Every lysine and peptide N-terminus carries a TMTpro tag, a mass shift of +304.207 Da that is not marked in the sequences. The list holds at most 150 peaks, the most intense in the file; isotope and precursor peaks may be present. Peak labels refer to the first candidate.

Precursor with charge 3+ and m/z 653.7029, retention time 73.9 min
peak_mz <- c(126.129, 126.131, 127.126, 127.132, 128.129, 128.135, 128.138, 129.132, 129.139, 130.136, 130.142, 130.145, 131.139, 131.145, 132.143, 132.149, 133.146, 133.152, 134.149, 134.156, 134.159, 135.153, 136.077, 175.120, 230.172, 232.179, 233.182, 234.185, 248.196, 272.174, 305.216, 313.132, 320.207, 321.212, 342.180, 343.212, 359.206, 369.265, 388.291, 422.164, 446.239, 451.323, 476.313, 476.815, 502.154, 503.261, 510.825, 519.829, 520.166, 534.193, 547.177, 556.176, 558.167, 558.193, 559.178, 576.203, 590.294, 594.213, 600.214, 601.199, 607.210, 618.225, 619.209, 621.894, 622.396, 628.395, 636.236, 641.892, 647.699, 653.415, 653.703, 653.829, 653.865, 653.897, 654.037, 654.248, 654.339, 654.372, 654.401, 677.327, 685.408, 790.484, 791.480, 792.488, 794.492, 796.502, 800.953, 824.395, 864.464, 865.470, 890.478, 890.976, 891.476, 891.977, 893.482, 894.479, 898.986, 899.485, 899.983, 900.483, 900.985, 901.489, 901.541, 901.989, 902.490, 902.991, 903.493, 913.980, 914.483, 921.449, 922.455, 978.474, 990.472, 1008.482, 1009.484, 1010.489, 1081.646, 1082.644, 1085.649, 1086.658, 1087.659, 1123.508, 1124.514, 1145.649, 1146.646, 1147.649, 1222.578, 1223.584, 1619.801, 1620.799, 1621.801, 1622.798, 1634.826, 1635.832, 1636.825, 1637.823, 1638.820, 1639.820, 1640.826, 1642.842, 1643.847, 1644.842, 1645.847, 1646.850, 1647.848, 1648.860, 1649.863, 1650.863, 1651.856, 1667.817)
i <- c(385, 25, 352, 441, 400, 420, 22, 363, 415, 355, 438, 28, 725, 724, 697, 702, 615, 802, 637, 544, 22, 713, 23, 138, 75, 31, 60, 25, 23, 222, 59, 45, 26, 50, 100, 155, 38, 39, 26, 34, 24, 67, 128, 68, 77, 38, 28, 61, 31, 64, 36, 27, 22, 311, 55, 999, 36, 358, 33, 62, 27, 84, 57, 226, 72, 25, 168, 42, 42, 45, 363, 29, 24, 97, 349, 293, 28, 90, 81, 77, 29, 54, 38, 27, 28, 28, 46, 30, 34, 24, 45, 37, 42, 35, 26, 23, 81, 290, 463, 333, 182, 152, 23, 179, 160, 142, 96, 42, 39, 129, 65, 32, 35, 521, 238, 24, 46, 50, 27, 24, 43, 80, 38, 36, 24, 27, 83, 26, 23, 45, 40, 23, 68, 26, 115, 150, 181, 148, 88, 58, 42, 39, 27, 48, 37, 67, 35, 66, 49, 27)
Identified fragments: y1+ (175.120); y3+ (359.206); y4+ (446.239); y5+ (503.261); y6+ (590.294); y7+ (677.327); y8+ (824.395); y9+ (921.449); y10+ (1008.482); y11+ (1123.508); y12+ (1222.578); b1++ (369.265); b3++ (476.313); b4++ (519.829); b6++ (641.892); b7++ (685.408); b10++ (800.953); y3-NH3+ (342.180); y10-H2O+ (990.472); b4-H2O++ (510.825); prec-H2O+++ (647.699); prec+++ (653.703); whole tag (305.216); tag reporter (126.129); tag reporter (126.131); tag reporter (127.126); tag reporter (127.132); tag reporter (128.129); tag reporter (128.135); tag reporter (128.138); tag reporter (129.132); tag reporter (129.139); tag reporter (130.136); tag reporter (130.142); tag reporter (130.145); tag reporter (131.139); tag reporter (131.145); tag reporter (132.143); tag reporter (132.149); tag reporter (133.146); tag reporter (133.152); tag reporter (134.149); tag reporter (134.156); tag reporter (134.159); tag reporter (135.153); b3++ M+1 (476.815); y9+ M+1 (922.455); y10+ M+1 (1009.484); y10+ M+2 (1010.489); y11+ M+1 (1124.514); y12+ M+1 (1223.584)
Hits:
- KVDSPFSSGSPSR, 99%
Mods: only the fixed ones; Formula: C73[13C]14H141N19[15N]4O27; Calculated monoisotopic mass: 1958.0718 Da; Matched intensity: 58%; Protein: 5'-AMP-activated protein kinase subunit gamma-2 (Prkag2, Q91WG5)

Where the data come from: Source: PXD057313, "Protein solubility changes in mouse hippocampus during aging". The analysed material came from Mus musculus. Experimental condition: run type: fraction series; material: hippocampus; fraction: 7. The enzyme used for digestion was trypsin. Mass spectrometer: Orbitrap Exploris 480. Fragmentation method: HCD.